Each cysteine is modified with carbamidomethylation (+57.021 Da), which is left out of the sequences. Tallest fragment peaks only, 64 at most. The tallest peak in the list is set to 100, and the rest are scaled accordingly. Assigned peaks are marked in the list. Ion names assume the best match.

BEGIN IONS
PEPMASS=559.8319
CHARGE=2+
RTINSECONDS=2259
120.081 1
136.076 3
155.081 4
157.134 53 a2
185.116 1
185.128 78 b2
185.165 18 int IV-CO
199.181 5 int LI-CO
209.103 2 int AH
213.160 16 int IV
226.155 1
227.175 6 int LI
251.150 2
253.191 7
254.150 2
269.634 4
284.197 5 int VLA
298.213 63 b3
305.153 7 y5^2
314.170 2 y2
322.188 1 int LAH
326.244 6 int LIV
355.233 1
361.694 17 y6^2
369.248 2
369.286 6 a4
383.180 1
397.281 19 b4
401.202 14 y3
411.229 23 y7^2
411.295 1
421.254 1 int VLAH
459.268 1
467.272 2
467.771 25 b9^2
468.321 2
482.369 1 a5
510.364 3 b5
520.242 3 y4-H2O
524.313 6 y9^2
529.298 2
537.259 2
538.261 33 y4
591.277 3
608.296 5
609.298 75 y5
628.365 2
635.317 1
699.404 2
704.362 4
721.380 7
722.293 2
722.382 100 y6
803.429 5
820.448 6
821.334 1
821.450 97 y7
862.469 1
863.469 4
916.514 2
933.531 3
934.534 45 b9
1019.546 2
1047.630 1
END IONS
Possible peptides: {"ALIVLAHSER[Label:13C(6)15N(4)]": 0.99}
Calculated monoisotopic mass: 1117.6483 Da | Error: +0.8 ppm | Intensity explained: 89% | Bond coverage: 9 of 9 | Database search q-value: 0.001 | Source protein: NAD(P)H dehydrogenase [quinone] 1 (NQO1, P15559) | Taxon: Homo sapiens

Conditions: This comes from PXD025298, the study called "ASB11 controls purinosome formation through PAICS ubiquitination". Source organism: Homo sapiens. The sample: material: kidney cells; treatment: proteasome inhibitor MG132; dose: 1 mM; time: 16 hours; medium: SILAC DMEM with 10% dialyzed fetal bovine serum; extract: K-ε-GG ubiquitin remnant peptide enrichment; method: SILAC (heavy Arg10/Lys6 vs light), Orbitrap Elite; silac mix: ASB11 overexpression (heavy) vs empty vector (light). Proteolysis was carried out with trypsin. Fragmentation mode: HCD.